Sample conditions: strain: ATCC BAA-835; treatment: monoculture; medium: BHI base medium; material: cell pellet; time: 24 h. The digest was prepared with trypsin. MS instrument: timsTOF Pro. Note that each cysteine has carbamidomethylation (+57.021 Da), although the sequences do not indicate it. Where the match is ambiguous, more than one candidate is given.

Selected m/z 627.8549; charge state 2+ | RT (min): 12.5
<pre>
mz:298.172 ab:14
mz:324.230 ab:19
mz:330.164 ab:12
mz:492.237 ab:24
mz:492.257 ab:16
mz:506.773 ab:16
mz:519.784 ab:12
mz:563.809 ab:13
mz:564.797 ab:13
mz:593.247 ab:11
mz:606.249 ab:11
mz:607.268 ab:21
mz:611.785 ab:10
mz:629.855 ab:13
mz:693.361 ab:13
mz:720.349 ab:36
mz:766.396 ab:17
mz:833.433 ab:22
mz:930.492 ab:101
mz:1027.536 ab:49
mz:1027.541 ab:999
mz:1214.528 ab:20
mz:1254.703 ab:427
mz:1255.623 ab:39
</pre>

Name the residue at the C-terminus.
Arginine (R).

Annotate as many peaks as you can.
* 324.230 = int PII
* 330.164 = int IDT
* 492.237 = y4
* 563.809 = y10²⁺
* 607.268 = y5
* 720.349 = y6
* 833.433 = y7
* 930.492 = y8
* 1027.541 = y9
* 1254.703 = precursor

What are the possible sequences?
KVPPIIDTESR [confident]